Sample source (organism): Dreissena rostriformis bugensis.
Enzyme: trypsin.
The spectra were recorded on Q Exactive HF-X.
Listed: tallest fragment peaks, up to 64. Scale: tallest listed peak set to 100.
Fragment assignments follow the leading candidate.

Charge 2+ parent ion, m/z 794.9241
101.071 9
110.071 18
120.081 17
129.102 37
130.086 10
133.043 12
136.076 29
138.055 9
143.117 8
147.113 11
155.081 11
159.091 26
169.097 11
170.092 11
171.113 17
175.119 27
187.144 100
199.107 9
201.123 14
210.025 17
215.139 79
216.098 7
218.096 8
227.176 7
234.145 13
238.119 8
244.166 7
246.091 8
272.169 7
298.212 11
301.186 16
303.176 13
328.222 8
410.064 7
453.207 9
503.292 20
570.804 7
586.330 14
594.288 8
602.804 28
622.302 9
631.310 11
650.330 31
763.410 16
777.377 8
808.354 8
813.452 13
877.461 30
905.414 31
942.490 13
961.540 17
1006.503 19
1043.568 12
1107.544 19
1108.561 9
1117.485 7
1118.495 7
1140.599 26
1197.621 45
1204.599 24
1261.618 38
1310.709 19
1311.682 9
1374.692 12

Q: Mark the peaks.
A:
y1 +R	175.119
y2 +Q	303.176
y4 +SI	503.292
y5 +M(ox)	650.330
y6 +I	763.410
y7 +N	877.461
y8 +E	1006.503
y9 +T	1107.544
y10 +P	1204.599
y10++	602.804
y11 +G	1261.618
y11++	631.310
y12 +L	1374.692
b2 +TI	215.139
b3 +L	328.222
y5-CH4SO	586.330
y7-CH4SO	813.452
y10-CH4SO	1140.599
y10-CH4SO++	570.804
y10-NH3++	594.288
y11-CH4SO	1197.621
y11-H2O++	622.302
y12-CH4SO	1310.709
a2	187.144
internal LG-CO	143.117
internal GP	155.081
internal LG	171.113
internal PT	199.107
internal SI	201.123
internal IL	227.176
Q immonium	101.071

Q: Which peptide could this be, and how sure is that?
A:
1) TILGPTENIM(ox)SIQR, 0.99

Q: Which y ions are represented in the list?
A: y1, y2, y4, y5, y6, y7, y8, y9, y10, y11 and y12.

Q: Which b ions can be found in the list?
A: b2 and b3.

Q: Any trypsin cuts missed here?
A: None present.